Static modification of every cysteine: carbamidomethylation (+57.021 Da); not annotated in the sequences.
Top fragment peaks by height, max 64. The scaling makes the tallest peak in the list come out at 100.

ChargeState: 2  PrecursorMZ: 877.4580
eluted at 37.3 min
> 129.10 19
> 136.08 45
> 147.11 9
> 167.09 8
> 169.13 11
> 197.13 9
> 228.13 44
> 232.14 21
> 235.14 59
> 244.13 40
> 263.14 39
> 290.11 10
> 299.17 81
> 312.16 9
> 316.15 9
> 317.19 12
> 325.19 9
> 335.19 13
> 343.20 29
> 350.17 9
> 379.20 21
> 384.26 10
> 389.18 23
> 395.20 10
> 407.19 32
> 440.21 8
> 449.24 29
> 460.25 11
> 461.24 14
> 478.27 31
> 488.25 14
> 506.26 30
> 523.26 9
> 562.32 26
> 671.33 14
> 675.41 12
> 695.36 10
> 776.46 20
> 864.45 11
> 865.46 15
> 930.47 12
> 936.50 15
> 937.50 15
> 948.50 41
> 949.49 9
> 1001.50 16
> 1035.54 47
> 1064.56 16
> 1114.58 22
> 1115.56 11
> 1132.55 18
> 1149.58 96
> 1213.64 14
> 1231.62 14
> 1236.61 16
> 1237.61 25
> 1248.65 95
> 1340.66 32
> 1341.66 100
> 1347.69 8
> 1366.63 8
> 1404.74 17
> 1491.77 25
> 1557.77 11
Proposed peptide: VYSGVVNSGDTLLNSTK
Confidence: 99%
Could also be: none in contention
Formula: C75H124N20O28
Cleavages seen: 13 of 16
Measured neutral mass: 1752.901 Da
Order not fixed by the main ion series: V1-Y2, G9-D10, S15-T16
Assignments: y11+ (1149.58); y12+ (1248.65); a2+ (235.14); y10+ (1035.54); imm. Y (136.08); int(LN) (228.13); y9+ (948.50); int(SGV) (244.13); b2+ (263.14); b4+ (407.19); a5+ (478.27); b5+ (506.26); int(SGVV) (343.20); y4+ (449.24); y5+ (562.32); y15+ (1491.77); b4-H2O+ (389.18); a4+ (379.20); y7+ (776.46); y1-H2O+ (129.10); y11-NH3+ (1132.55); y14+ (1404.74); b5-H2O+ (488.25); y12-NH3+ (1231.62); y3+ (335.19); y6+ (675.41); y3-H2O+ (317.19); y1+ (147.11); b3+ (350.17)

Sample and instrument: The sample is from Burkholderia sp. H5.7(2011). Conditions of this sample: strain: SRS-46; genome: SAMN08567954; material: cells; treatment: untreated (no uranium); dose: 0 µM uranium; time: 1 day; medium: 4 M medium with 0.04% yeast extract. The sample was digested using trypsin. Data were collected on Q Exactive.